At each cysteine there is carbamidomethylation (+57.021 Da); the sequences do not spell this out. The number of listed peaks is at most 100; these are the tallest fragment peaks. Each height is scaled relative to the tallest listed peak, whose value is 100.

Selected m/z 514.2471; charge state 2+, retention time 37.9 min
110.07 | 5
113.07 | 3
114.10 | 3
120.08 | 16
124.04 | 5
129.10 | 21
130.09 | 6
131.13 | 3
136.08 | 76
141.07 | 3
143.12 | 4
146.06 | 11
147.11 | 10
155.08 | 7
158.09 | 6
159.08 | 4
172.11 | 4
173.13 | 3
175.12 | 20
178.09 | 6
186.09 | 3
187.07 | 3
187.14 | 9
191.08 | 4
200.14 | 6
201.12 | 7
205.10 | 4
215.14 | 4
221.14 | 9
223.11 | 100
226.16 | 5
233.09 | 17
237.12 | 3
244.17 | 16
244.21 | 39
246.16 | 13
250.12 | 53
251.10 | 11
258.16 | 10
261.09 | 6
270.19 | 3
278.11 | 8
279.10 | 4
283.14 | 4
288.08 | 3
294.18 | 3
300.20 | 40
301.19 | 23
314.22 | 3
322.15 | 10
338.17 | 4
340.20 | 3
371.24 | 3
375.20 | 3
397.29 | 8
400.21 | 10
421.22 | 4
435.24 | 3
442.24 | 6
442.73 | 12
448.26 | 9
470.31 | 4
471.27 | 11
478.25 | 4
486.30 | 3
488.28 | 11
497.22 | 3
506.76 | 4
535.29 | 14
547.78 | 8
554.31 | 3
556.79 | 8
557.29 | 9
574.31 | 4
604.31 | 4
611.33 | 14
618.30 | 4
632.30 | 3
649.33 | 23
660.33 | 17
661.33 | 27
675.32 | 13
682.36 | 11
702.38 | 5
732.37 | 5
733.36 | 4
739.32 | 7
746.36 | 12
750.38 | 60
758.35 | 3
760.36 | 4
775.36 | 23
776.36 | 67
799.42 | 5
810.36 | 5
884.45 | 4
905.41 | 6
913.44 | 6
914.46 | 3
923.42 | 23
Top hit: NYTNSFGPK
Confidence: confident
Monoisotopic mass: 1026.4771 Da | Precursor mass error: +2.5 ppm | Matched intensity: 32% | Bond coverage: 8 of 8 | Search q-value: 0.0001 | Species: Entamoeba histolytica | Neutral mass: 1026.480 Da | Residues whose order the peaks leave open: none
Labelled peaks: [(120.08, "imm(F)"), (129.10, "y1-H2O+"), (130.09, "y1-NH3+"), (136.08, "imm(Y)"), (147.11, "y1+"), (226.16, "y2-H2O+"), (244.17, "y2+"), (250.12, "a2+"), (261.09, "b2-NH3+"), (278.11, "b2+"), (301.19, "y3+"), (448.26, "y4+"), (535.29, "y5+"), (632.30, "y6-NH3+"), (649.33, "y6+"), (732.37, "y7-H2O+"), (733.36, "y7-NH3+"), (750.38, "y7+"), (913.44, "y8+")]

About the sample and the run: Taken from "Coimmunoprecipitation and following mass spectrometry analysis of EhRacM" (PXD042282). Sample origin: Entamoeba histolytica HM-1:IMSS. The study asks which proteins bind the Rho small GTPase EhRacM, a negative regulator of macropinocytosis in Entamoeba histolytica. HA-tagged EhRacM and an empty HA vector (mock) were expressed in trophozoites, crosslinked, and immunoprecipitated with anti-HA. Three independent co-IP pairs were analysed by shotgun proteomics. Sample details: strain: HM-1:IMSS; material: trophozoites; genotype: empty vector (pEhEx-HA mock); treatment: DSP crosslinking; medium: BIS medium; extract: anti-HA co-immunoprecipitation eluate. The digestion used trypsin. The instrument in this experiment was Orbitrap Fusion Lumos.